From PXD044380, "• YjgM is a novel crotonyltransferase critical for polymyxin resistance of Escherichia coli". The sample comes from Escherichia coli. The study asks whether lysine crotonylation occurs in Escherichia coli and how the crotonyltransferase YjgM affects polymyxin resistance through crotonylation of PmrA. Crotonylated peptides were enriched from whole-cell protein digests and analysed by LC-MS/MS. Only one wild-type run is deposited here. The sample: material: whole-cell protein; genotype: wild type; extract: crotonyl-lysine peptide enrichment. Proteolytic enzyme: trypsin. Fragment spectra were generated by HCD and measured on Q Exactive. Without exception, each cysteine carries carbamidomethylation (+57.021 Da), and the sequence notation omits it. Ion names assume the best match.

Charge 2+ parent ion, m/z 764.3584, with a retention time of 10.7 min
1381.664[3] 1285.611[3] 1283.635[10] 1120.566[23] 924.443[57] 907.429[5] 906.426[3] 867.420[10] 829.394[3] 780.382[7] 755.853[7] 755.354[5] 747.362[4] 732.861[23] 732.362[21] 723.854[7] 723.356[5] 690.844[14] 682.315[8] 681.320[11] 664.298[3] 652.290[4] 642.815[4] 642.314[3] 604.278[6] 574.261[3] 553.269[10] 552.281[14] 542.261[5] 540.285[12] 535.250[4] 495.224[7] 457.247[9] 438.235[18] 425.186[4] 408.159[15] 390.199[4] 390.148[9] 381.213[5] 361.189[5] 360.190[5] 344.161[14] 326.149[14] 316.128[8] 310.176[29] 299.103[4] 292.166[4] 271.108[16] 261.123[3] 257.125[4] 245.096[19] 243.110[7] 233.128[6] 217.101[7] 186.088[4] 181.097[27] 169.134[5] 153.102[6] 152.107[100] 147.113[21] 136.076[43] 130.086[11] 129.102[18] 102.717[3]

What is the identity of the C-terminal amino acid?
Lysine (K)

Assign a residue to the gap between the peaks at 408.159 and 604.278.
The observed gap, 196.119, agrees with the residue mass of lysine (K) with crotonylation, 196.121.

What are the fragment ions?
147.113 [y1] | 310.176 [y2] | 381.213 [y3] | 438.235 [y4] | 552.281 [y5] | 681.320 [y6] | 780.382 [y7] | 867.420 [y8] | 924.443 [y9] | 1120.566 [y10] | 1283.635 [y11] | 642.314 [y11^2+] | 690.844 [y12^2+] | 245.096 [b2] | 408.159 [b3] | 604.278 [b4] | 574.261 [b10^2+] | 129.102 [y1-H2O] | 130.086 [y1-NH3] | 292.166 [y2-H2O] | 535.250 [y5-NH3] | 664.298 [y6-NH3] | 906.426 [y9-H2O] | 181.097 [b2-CH4SO] | 344.161 [b3-CH4SO] | 390.148 [b3-H2O] | 540.285 [b4-CH4SO] | 829.394 [b7-H2O] | 217.101 [a2] | 732.362 [p-CH4SO^2+] | 755.354 [p-H2O^2+] | 755.853 [p-NH3^2+] | 233.128 [internal PY-CO] | 243.110 [internal NGA] | 261.123 [internal PY] | 360.190 [internal YK[Crotonyl]] | 457.247 [internal PYK[Crotonyl]] | 136.076 [Imm-Y] | 642.815 [y11^2+ M+1] | 732.861 [p-CH4SO^2+ M+1]

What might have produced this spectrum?
M[Oxidation]PYK[Crotonyl]GSVENGAYK
P(correct): 0.99

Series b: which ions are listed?
b2, b3, b4 and b10.

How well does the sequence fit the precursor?
The m/z calculates to 764.3610, so the error is -3.5 ppm.